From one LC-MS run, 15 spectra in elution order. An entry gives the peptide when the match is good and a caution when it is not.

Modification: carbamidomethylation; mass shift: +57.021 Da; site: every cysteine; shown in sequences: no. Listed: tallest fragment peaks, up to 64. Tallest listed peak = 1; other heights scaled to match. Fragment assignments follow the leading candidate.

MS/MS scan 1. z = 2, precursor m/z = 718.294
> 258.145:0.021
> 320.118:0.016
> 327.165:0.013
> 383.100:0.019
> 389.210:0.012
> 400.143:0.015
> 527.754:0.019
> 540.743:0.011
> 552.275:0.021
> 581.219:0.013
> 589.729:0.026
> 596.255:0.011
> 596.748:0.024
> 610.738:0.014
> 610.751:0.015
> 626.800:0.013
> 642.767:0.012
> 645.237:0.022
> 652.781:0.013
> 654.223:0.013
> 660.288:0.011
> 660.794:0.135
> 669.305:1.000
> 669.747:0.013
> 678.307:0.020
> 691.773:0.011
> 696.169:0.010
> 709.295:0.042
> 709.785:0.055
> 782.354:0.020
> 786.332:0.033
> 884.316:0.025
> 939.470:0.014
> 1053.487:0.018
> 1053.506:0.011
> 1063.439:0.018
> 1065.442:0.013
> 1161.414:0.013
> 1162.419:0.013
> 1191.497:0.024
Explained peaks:
y3 389.210
y4 552.275
y6 782.354
y8 1053.487
y9(2+) 610.751
b3 383.100
b5 654.223
b7 884.316
b9 1161.414
b9(2+) 581.219
b10(2+) 645.237
y2-17 258.145
b4-98 400.143
b7-98 786.332
b9-98 1063.439
b10-98 1191.497
b10-98(2+) 596.255
precursor-98(2+) 669.305
precursor-18(2+) 709.295
precursor-17(2+) 709.785
b9 M+1 1162.419
Peptide matches: {"SQS(ph)DRTEYNQK": "more likely than not", "S(ph)QSDRTEYNQK": "less likely"}
The doubt is over which residue is modified.
Protein: Rho guanine nucleotide exchange factor 38 (ARHGEF38, Q9NXL2)

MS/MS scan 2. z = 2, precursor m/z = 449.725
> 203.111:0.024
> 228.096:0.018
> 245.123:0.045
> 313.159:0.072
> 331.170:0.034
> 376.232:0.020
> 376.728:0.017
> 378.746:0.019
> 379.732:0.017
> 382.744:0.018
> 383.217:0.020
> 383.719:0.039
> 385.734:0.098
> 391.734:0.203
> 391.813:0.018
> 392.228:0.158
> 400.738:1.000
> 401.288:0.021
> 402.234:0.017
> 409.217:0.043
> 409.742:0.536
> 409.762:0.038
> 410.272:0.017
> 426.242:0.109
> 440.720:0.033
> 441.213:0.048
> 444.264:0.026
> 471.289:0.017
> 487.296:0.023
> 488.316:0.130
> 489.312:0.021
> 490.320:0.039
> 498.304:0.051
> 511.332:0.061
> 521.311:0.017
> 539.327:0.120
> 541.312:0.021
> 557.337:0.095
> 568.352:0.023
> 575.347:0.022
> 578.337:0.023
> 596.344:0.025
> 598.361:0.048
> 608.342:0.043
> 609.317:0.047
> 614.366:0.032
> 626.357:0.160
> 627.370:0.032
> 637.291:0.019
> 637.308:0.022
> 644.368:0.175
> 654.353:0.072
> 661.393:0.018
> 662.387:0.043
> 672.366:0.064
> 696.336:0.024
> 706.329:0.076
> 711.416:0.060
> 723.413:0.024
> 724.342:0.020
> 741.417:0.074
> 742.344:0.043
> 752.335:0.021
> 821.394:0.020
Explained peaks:
y4 488.316
y6 742.344
b5 637.308
b6 724.342
y2-17 245.123
y4-17 471.289
y5-98 557.337
y6-98 644.368
b3-98 313.159
b4-98 426.242
b5-98 539.327
b6-98 626.357
b6-18 706.329
a5 609.317
precursor-98(2+) 400.738
precursor-18(2+) 440.720
precursor-17(2+) 441.213
Peptide matches: {"RSS(ph)LLSR": "about even", "RS(ph)SLLSR": "about even"}
The doubt is over which residue is modified.
Protein: Bcl-2-like protein 11 (BCL2L11, O43521)

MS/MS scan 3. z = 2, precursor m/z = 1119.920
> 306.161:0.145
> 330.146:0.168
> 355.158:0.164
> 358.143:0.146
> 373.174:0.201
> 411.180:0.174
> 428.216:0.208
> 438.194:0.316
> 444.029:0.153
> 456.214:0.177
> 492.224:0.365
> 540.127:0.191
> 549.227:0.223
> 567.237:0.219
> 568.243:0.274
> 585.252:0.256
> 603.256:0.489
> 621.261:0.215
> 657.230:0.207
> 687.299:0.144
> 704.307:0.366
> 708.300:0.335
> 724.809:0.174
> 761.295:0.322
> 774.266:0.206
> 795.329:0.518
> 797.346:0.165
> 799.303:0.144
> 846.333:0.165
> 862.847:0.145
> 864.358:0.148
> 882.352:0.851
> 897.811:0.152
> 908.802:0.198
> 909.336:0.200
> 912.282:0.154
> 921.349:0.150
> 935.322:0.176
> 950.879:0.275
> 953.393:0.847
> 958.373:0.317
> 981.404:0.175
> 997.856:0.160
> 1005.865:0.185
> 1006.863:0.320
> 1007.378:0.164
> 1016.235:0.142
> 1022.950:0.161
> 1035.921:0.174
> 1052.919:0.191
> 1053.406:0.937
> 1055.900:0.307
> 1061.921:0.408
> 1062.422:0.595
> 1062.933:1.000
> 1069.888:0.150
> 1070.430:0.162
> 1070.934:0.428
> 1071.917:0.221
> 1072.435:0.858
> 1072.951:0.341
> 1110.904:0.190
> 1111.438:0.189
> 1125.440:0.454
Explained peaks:
y2 306.161
y4 492.224
y5 621.261
y6 708.300
y7 795.329
y8 882.352
y9 953.393
y11 1125.440
y19(2+) 1005.865
b4 373.174
b6 603.256
b7 704.307
y8-18 864.358
b4-18 355.158
b5-18 456.214
b6-18 585.252
precursor-98(2+) 1070.934
precursor-18(2+) 1110.904
Peptide matches: {"EVGSTETS(ph)QDGDASSSEGEMR": "highly likely", "EVGSTET(ph)SQDGDASSSEGEMR": "less likely"}
The doubt is over which residue is modified.
Chemical formula: C81H132N25O45PS; Protein: PHD finger protein 23 (PHF23, Q9BUL5)

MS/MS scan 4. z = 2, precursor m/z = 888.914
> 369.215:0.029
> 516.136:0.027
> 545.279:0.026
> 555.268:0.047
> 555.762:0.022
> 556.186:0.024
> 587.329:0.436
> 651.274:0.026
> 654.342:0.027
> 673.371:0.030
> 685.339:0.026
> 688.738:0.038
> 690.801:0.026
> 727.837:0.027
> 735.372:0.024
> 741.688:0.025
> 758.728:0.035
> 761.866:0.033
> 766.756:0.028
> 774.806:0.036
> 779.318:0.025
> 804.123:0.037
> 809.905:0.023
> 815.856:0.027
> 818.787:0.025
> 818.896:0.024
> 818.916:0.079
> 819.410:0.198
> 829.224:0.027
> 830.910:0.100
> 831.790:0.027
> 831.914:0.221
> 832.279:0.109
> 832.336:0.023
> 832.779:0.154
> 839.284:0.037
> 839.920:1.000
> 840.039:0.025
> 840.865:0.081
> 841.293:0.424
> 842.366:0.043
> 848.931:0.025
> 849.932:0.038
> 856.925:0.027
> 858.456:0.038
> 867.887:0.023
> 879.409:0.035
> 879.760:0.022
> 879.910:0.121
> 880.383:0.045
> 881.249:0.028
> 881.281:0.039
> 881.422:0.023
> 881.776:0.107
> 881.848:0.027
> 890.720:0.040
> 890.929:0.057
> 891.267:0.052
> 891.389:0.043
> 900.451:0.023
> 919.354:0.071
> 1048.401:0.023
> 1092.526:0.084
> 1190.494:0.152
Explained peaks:
y5 587.329
y7 858.456
b8 919.354
b10 1190.494
y6-17 685.339
y14-98(2+) 761.866
b10-98 1092.526
precursor-98(2+) 839.920
precursor-18(2+) 879.910
precursor-17(2+) 880.383
Peptide matches: {"RSS(ph)QPPADRDPAPFR": "less likely", "RS(ph)SQPPADRDPAPFR": "less likely"}
The doubt is over which residue is modified.

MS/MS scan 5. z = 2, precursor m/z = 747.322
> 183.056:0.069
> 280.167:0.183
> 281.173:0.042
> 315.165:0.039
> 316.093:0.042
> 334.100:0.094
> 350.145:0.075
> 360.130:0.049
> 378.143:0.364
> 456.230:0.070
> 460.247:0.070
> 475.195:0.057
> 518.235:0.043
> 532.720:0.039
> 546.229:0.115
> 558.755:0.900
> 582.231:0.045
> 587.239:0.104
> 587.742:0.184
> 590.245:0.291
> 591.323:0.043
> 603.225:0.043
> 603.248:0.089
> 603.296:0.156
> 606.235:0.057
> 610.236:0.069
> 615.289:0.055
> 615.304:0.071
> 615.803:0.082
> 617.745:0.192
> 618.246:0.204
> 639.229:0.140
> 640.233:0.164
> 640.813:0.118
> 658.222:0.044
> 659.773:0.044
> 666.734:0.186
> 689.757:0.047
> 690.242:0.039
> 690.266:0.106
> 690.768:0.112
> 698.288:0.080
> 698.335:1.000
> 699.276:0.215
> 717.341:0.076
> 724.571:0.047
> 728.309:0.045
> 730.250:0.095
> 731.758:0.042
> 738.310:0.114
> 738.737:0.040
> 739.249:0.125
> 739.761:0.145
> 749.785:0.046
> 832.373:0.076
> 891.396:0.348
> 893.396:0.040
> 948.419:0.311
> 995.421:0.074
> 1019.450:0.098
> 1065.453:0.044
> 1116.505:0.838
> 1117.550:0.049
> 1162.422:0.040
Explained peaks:
y4 460.247
y8 891.396
y9 948.419
y10 1019.450
y11 1116.505
y11(2+) 558.755
y12(2+) 615.304
b3 378.143
b4 475.195
b5 546.229
b6 603.248
b3-98 280.167
b3-18 360.130
a3 350.145
a5 518.235
precursor-98(2+) 698.335
precursor-18(2+) 738.310
y12(2+) M+1 615.803
Peptide matches: {"S(ph)PLPAGPSSCTSPR": "highly likely"}
Chemical formula: C58H97N18O24PS; Protein: Isoform 2 of Synaptopodin (SYNPO, Q8N3V7-2)

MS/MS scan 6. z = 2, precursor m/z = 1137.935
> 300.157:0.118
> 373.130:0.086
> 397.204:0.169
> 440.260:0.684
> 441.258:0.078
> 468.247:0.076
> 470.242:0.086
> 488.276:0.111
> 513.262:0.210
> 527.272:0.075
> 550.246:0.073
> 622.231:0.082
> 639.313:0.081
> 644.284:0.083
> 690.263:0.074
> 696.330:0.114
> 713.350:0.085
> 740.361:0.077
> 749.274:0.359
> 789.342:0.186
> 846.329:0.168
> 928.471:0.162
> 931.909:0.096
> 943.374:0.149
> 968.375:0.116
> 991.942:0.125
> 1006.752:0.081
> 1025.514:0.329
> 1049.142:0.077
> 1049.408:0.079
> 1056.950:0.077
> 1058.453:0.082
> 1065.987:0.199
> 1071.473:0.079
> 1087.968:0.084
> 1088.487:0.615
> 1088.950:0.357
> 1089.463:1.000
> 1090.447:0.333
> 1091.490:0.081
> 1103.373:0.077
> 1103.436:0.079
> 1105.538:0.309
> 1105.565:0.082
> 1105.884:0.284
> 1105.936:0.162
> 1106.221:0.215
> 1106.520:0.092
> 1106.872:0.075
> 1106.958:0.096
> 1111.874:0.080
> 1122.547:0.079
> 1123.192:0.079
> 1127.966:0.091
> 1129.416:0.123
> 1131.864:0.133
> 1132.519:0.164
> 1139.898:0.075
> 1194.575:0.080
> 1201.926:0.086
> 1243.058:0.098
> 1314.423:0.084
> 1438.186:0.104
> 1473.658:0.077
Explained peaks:
b6 749.274
b7 846.329
b8 943.374
precursor-98(2+) 1088.950
precursor-64(2+) 1105.936
precursor-17(2+) 1129.416
Peptide matches: {"KNDM(ox)DEPPPLDYGS(ph)GEDDGK": "about even", "KNDM(ox)DEPPPLDY(ph)GSGEDDGK": "less likely"}
The doubt is over which residue is modified.

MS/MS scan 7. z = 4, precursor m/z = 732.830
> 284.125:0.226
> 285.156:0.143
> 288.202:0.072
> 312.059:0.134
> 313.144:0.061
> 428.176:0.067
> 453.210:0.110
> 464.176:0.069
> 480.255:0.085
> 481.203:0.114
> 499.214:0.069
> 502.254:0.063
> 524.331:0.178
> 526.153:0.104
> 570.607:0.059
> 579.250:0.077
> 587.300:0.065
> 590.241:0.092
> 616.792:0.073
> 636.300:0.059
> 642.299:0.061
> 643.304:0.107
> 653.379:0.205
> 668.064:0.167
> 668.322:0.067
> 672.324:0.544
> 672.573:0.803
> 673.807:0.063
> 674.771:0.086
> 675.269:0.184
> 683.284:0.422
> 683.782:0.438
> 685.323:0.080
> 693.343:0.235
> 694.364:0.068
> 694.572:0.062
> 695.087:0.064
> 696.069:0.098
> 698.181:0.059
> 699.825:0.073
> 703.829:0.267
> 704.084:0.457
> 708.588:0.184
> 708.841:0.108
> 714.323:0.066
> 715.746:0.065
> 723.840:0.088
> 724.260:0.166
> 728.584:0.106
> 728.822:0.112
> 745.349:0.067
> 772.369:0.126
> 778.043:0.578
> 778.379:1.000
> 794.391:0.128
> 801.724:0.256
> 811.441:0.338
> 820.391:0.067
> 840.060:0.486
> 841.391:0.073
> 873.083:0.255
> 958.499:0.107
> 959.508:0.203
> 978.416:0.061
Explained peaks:
y2 288.202
y4 524.331
y5 653.379
y7 811.441
y8 958.499
y10(2+) 587.300
y12(2+) 693.343
y14(2+) 794.391
y20(3+) 778.043
y21(3+) 801.724
y22(3+) 840.060
y23(3+) 873.083
b3 312.059
b5 526.153
y11-17(2+) 636.300
b5-98 428.176
b6-98 499.214
precursor-17(4+) 728.584
int DAP 284.125
y20(3+) M+1 778.379
Peptide matches: {"GS(ph)SVDAPPRPCHTTPDSQFGTEHVLR": "about even", "GSS(ph)VDAPPRPCHTTPDSQFGTEHVLR": "about even"}
The doubt is over which residue is modified.
Protein: Extended synaptotagmin-1 (ESYT1, Q9BSJ8)

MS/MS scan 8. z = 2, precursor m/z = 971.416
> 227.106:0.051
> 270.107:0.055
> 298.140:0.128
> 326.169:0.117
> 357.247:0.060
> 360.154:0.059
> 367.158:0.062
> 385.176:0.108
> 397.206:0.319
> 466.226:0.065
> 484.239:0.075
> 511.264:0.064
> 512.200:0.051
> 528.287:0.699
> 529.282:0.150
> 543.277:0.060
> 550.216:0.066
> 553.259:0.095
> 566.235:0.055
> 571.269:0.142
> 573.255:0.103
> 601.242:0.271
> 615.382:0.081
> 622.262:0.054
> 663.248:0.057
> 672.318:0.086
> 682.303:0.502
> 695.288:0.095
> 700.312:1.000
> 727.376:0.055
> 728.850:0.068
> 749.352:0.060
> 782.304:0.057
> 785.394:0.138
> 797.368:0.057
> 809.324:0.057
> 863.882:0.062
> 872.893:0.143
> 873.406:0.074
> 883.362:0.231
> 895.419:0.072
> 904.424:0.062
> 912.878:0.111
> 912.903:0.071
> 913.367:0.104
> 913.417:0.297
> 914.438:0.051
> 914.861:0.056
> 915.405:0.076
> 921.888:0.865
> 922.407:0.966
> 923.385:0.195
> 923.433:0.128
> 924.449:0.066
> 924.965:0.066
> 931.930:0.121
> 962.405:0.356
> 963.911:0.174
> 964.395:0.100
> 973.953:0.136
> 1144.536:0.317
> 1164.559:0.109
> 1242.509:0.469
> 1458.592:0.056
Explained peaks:
y5 528.287
y6 695.288
y8 883.362
y11 1242.509
y13 1458.592
y17(2+) 921.888
b3 326.169
b4 397.206
b5 484.239
b6 571.269
b7 700.312
b8 797.368
y5-17 511.264
y8-98 785.394
y11-98 1144.536
y17-98(2+) 872.893
y17-18(2+) 912.878
y17-17(2+) 913.367
b5-18 466.226
b6-18 553.259
b7-18 682.303
a6 543.277
a7 672.318
precursor-18(2+) 962.405
int PEA 298.140
int PFD 360.154
int PEASSE 601.242
Peptide matches: {"VPEASSEPFDTSS(ph)PQAGR": "highly likely"}
Chemical formula: C78H121N22O34P; Protein: Zinc fingers and homeoboxes protein 3 (ZHX3, Q9H4I2)

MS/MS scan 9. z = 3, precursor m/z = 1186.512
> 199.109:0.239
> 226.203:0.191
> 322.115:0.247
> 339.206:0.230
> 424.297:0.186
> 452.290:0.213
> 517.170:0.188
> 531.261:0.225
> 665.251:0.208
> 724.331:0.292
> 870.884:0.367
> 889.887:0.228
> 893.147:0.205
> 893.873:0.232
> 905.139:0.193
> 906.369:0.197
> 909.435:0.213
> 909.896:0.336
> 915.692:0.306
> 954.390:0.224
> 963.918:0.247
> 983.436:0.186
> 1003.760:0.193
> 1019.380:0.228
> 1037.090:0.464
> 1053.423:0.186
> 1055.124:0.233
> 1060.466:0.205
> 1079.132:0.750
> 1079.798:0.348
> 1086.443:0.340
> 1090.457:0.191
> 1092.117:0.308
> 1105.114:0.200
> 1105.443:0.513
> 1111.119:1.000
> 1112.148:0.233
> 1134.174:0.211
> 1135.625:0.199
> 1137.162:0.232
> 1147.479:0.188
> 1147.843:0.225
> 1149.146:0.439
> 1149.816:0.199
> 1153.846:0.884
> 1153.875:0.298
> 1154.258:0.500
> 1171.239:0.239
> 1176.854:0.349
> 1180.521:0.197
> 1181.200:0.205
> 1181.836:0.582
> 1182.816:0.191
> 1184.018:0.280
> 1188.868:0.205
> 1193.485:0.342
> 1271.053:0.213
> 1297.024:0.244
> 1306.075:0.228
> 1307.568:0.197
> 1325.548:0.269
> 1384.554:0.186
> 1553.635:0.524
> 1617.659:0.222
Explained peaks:
y6 724.331
y23(2+) 1297.024
y24(2+) 1325.548
y28(2+) 1553.635
y30(3+) 1092.117
y31(3+) 1111.119
b5 452.290
b17(2+) 870.884
b19(2+) 983.436
b23(2+) 1184.018
precursor-98(3+) 1153.846
precursor-18(3+) 1180.521
Peptide matches: {"LLGPAPEDDGGHNDHSQPQASQDQDSHTLS(ph)PQV": "about even"}

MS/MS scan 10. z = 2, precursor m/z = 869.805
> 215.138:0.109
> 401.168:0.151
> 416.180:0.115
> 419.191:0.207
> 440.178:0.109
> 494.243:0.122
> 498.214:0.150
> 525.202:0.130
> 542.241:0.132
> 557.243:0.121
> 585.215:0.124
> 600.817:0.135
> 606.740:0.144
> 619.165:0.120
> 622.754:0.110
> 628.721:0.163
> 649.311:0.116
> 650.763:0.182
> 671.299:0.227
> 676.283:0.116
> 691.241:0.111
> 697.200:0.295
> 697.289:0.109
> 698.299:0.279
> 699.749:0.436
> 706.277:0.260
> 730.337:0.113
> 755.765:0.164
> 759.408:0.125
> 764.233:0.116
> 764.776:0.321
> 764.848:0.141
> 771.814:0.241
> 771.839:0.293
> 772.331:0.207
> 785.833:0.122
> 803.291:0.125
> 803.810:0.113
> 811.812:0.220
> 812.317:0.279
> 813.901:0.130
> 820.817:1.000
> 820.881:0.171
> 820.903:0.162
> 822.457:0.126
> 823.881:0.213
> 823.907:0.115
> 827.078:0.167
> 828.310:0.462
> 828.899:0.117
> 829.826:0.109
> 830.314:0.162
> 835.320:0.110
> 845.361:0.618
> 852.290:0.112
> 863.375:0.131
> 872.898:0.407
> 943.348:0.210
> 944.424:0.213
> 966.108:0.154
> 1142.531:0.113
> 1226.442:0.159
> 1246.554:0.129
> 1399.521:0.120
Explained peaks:
y3 419.191
y6 828.310
y7 943.348
b6 697.200
y6-98 730.337
y7-98 845.361
y8-98 944.424
y10-98 1226.442
y12-98(2+) 699.749
b7-98 698.299
a2 215.138
precursor-98(2+) 820.817
Peptide matches: {"LEGDS(ph)DVDS(ph)ELEDR": "highly likely"}
Chemical formula: C62H101N17O37P2; Protein: Unconventional myosin-XVIIIa (MYO18A, Q92614)

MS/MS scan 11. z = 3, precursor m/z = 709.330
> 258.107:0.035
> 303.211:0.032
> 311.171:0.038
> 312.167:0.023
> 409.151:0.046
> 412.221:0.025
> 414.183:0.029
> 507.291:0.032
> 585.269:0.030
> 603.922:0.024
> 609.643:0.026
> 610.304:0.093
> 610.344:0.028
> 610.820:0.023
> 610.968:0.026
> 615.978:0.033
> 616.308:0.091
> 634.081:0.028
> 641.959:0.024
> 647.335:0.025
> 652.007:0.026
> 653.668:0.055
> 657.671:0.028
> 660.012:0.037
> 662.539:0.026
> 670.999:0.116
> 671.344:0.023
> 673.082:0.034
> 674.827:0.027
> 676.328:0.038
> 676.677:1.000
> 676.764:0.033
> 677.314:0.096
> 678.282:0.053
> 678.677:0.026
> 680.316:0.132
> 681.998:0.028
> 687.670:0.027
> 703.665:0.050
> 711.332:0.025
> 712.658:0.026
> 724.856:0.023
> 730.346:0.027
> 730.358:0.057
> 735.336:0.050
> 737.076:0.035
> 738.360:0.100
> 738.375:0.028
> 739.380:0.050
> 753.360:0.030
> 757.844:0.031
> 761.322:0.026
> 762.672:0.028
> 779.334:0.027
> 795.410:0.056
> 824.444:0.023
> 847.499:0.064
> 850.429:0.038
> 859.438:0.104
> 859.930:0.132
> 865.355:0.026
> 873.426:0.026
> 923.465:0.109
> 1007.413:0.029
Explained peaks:
y2 303.211
y12(2+) 738.375
y14(2+) 859.438
y15(2+) 923.465
y15(3+) 615.978
b3 409.151
b6 779.334
y14-18(2+) 850.429
b3-98 311.171
b6-18 761.322
precursor-98(3+) 676.677
precursor-17(3+) 703.665
int QE 258.107
Peptide matches: {"S(ph)IQEIQELDKDDESLRK": "highly likely"}
Chemical formula: C85H145N24O37P; Protein: Rho GDP-dissociation inhibitor 1 (ARHGDIA, P52565)

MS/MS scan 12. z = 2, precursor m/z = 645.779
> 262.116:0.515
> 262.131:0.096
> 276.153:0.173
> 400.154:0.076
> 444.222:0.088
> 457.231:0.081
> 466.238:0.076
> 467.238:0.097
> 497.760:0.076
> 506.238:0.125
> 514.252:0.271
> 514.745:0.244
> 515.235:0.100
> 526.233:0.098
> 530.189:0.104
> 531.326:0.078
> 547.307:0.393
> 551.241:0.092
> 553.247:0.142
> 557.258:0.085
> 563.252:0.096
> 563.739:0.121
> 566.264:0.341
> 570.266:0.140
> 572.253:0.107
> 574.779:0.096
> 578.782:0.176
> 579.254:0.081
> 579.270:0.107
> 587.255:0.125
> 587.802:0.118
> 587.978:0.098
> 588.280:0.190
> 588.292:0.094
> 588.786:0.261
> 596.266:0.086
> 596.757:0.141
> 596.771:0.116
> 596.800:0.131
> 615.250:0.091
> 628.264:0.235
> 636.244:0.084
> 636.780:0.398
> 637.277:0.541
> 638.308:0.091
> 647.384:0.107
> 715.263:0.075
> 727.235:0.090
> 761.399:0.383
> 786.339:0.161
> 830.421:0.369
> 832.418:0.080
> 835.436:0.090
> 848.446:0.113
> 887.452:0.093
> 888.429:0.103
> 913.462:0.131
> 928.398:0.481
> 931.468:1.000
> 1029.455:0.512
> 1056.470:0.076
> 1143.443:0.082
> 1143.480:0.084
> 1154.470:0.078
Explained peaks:
y2 276.153
y5 547.307
y7 761.399
y8 928.398
y9 1029.455
y9(2+) 515.235
y10 1143.480
y10(2+) 572.253
b2 262.116
y8-98 830.421
y9-98 931.468
y9-98(2+) 466.238
y10-18(2+) 563.252
y10-17(2+) 563.739
b6-17 727.235
precursor-98(2+) 596.800
precursor-18(2+) 636.780
precursor-17(2+) 637.277
Peptide matches: {"FNTS(ph)DVSAIEK": "almost certain"}
Chemical formula: C52H84N13O23P; Protein: Hexokinase-1 (HK1, P19367)

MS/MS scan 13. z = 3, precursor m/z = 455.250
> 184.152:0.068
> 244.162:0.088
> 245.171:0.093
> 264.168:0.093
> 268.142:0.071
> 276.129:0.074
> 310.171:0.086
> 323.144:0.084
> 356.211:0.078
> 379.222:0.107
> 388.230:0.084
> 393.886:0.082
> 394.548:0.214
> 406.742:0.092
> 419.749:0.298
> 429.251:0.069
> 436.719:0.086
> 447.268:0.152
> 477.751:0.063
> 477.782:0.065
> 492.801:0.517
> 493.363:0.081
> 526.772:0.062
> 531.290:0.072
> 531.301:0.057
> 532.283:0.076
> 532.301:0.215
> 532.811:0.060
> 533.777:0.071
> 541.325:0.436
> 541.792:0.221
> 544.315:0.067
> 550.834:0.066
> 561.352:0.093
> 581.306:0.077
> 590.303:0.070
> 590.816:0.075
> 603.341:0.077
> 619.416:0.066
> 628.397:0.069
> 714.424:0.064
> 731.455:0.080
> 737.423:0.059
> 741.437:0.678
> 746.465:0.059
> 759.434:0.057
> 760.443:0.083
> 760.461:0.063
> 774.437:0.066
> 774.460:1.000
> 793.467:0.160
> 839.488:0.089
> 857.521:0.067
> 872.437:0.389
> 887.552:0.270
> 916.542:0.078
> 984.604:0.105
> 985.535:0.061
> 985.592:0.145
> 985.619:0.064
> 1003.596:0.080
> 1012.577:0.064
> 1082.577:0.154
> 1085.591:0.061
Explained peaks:
y2 244.162
y7 872.437
y7(2+) 436.719
y8 985.535
y9 1082.577
y9(2+) 541.792
y7-98 774.460
y8-98 887.552
y9-98 984.604
y9-98(2+) 492.801
y10-98(2+) 541.325
y10-18(2+) 581.306
b3-18 264.168
int PPLPR 561.352
Peptide matches: {"ALPPLPRPPT(ph)PK": "highly likely"}
Chemical formula: C61H103N16O17P; Protein: NAD-dependent protein deacylase sirtuin-6 (SIRT6, Q8N6T7)

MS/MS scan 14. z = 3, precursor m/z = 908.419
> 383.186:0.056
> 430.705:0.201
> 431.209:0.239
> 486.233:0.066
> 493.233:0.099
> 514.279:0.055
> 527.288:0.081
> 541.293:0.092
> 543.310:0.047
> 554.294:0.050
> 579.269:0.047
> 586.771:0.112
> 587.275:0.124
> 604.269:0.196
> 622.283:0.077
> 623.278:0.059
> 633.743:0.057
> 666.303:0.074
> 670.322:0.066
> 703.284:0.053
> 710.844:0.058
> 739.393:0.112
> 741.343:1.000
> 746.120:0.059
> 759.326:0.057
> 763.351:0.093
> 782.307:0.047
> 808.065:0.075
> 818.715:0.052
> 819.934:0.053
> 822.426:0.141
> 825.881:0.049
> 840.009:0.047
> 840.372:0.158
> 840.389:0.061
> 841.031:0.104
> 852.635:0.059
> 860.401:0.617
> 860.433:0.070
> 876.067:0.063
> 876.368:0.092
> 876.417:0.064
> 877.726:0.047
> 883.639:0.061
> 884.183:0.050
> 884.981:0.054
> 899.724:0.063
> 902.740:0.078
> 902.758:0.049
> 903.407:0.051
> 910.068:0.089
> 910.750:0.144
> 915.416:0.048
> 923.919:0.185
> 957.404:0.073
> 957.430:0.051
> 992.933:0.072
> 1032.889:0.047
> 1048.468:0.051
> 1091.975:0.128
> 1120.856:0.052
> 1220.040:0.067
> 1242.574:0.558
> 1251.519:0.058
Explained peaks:
y6 666.303
y7 763.351
y8 860.401
y8(2+) 430.705
y11(2+) 586.771
y14(2+) 741.343
y18(2+) 992.933
y20(2+) 1091.975
b6 541.293
b8 739.393
b12 1242.574
b9-98 822.426
precursor-17(3+) 902.740
int PPDPSQ 622.283
y11(2+) M+1 587.275
Peptide matches: {"ATLGPTPTT(ph)PPQPPDPSQPPPGPMQH": "highly likely"}
Chemical formula: C117H180N31O40PS; Protein: E3 ubiquitin-protein ligase PPP1R11 (PPP1R11, O60927)

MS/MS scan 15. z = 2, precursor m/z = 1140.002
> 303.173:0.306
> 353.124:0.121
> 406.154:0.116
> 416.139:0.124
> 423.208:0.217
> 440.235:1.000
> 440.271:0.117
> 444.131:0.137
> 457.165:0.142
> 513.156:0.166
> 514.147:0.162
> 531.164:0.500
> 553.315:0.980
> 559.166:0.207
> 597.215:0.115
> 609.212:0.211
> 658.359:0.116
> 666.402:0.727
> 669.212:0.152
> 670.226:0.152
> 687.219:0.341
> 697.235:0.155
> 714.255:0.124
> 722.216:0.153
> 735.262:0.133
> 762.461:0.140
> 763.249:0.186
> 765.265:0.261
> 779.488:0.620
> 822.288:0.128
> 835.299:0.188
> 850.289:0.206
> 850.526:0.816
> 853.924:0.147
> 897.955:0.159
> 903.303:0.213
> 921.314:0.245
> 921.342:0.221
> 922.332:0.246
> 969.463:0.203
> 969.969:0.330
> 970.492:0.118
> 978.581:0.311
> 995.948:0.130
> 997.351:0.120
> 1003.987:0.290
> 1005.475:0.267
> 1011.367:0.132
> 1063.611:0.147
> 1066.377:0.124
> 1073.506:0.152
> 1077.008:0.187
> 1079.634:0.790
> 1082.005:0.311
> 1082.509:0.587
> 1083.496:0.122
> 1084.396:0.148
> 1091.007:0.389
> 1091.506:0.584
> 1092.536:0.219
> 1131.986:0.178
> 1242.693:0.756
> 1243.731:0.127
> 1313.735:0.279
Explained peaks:
y2 303.173
y3 440.235
y4 553.315
y5 666.402
y6 779.488
y7 850.526
y8 978.581
y9 1079.634
y10 1242.693
y11 1313.735
y14(2+) 853.924
b5 406.154
y3-17 423.208
y6-17 762.461
y18-98(2+) 1003.987
precursor-98(2+) 1091.007
precursor-98(2+) M+1 1091.506
Peptide matches: {"SSSSGS(ph)DDYAYTQALLLHQR": "about even", "SSS(ph)SGSDDYAYTQALLLHQR": "less likely", "S(ph)SSSGSDDYAYTQALLLHQR": "less likely", "SS(ph)SSGSDDYAYTQALLLHQR": "less likely"}
The doubt is over which residue is modified.
Protein: TGF-beta-activated kinase 1 and MAP3K7-binding protein 3 (TAB3, Q8N5C8)

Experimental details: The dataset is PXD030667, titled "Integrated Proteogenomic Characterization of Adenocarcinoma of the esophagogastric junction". Sample from Homo sapiens. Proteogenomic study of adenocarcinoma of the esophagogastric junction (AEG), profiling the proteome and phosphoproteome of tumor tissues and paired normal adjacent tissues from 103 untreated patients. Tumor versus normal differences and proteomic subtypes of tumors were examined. Digested with trypsin. The measurements were made on autoflex.